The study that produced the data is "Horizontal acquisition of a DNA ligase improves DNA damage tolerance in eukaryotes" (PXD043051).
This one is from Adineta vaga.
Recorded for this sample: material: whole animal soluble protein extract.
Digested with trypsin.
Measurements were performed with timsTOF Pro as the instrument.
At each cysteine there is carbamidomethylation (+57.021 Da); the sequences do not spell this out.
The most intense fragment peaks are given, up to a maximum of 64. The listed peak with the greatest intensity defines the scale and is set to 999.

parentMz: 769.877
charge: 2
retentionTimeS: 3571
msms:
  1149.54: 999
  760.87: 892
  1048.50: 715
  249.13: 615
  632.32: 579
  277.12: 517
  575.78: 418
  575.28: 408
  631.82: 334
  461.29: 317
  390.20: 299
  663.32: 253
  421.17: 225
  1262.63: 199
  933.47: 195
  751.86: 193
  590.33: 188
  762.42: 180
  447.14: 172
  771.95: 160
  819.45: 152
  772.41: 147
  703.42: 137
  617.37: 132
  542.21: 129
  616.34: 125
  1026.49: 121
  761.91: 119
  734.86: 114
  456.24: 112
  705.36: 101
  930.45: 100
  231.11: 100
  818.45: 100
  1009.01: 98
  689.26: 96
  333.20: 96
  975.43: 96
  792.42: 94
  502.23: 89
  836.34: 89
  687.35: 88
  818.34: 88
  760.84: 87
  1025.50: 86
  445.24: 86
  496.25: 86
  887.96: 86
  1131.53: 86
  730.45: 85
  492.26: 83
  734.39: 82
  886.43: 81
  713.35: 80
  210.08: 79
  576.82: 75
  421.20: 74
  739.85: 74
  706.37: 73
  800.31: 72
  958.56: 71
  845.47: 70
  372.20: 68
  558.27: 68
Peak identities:
| m/z | ion |
|---|---|
| 333.20 | y2+ +WK |
| 461.29 | y3+ +K |
| 590.33 | y4+ +E |
| 703.42 | y5+ +L |
| 1149.54 | y9+ |
| 575.28 | y9++ |
| 1262.63 | y10+ +L |
| 631.82 | y10++ |
| 705.36 | y11++ +F |
| 277.12 | b2+ +EF |
| 390.20 | b3+ +L |
| 836.34 | b7+ |
| 930.45 | y7-NH3+ |
| 1131.53 | y9-H2O+ |
| 372.20 | b3-H2O+ |
| 249.13 | a2+ |
| 760.87 | parent-H2O++ |
| 447.14 | internal SDDE |
| 575.78 | y9++ isotope |
Plausible peptides: {"EFLSDDELEKWK": 0.99}
Chemical formula: C70H103N15O24
Monoisotopic mass: 1537.7300 Da
Share of listed intensity explained: 50%